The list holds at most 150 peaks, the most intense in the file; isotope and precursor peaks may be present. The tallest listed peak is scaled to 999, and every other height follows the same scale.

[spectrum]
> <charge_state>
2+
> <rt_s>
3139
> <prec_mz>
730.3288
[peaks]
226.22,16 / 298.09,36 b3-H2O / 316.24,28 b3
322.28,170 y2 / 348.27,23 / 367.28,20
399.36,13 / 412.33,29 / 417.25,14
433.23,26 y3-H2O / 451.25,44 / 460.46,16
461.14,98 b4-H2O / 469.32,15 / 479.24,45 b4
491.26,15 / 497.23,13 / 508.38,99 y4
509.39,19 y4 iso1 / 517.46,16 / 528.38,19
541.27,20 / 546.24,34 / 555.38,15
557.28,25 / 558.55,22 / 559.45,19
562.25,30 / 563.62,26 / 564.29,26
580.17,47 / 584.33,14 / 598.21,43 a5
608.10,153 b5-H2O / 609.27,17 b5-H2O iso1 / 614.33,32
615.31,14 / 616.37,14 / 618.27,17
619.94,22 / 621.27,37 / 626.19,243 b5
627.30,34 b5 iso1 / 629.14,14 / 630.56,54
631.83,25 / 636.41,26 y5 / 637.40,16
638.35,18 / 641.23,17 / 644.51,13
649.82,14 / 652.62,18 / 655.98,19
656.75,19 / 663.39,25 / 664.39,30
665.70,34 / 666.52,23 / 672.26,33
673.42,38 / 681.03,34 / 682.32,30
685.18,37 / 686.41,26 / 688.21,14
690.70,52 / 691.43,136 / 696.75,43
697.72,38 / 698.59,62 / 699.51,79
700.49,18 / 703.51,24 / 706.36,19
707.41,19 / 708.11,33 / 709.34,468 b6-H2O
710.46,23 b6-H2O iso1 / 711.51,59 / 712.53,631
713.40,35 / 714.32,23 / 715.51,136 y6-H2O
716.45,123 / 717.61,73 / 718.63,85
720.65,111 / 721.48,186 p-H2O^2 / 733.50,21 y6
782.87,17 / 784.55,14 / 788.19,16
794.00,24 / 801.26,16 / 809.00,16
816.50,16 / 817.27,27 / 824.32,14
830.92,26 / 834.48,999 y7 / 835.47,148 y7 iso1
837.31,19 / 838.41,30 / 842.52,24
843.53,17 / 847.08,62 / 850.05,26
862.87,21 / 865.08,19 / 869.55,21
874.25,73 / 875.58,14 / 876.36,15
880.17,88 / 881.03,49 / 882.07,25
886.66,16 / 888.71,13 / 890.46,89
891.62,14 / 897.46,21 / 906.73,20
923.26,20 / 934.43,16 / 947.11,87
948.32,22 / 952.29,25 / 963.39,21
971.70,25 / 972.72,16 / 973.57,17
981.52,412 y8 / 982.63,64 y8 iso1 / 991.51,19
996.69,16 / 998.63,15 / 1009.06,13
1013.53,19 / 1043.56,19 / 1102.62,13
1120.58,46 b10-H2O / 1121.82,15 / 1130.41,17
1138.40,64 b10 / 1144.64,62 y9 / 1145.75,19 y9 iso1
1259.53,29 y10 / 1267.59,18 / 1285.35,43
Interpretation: EADYFTPQGEFR - firm, 99%
PTMs: none; Monoisotopic mass: 1458.6416 Da; Mass error: +1.0 ppm; Bond coverage: 8 of 11; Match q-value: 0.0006; Measured neutral mass: 1458.643 Da

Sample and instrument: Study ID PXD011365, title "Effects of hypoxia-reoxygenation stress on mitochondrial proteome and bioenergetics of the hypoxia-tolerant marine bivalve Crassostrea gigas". Sample: Magallana gigas. The sample: material: gill mitochondria. The peptides come from proteins digested with trypsin. Fragmentation used: CID. Fragment masses are of low resolution, good to about 0.5 m/z.